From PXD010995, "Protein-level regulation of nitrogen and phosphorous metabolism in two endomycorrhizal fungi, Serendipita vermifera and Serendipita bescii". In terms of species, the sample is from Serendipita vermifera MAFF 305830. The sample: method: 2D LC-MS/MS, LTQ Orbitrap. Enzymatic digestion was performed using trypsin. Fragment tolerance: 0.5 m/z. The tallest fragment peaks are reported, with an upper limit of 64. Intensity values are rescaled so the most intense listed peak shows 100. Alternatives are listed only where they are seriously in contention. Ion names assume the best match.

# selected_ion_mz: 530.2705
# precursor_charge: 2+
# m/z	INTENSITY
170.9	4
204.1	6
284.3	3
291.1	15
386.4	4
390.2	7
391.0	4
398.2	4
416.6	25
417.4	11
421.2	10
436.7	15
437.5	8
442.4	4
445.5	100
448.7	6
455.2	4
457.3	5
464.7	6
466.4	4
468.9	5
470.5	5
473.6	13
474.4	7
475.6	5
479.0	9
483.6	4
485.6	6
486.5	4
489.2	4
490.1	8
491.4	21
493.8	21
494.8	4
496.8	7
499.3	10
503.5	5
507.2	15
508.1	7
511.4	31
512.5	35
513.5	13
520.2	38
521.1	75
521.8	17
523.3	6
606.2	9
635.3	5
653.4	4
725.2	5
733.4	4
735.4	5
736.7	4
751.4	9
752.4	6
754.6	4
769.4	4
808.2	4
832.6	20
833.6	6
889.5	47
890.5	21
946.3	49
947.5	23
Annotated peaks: 204.1 [y2], 291.1 [y3], 390.2 [y4], 491.4 [y5], 606.2 [y6], 735.4 [y7], 832.6 [y8], 416.6 [y8^2], 889.5 [y9], 445.5 [y9^2], 946.3 [y10], 473.6 [y10^2], 769.4 [b8], 751.4 [b8-H2O], 521.1 [prec-H2O^2], 752.4 [b8-H2O 13C], 833.6 [y8 13C], 890.5 [y9 13C], 947.5 [y10 13C]
Rank 1: IGGPEDTVSGK
How sure: 99%
Formula: C44H74N12O18 | Monoisotopic mass: 1058.5244 Da | Intensity explained: 54% | Bond coverage: 9 of 10 | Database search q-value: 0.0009 | From protein: RRM domain-containing protein (M408DRAFT_17535, A0A0C3AZM0) | Protein positions: 157-167 | Species: Serendipita vermifera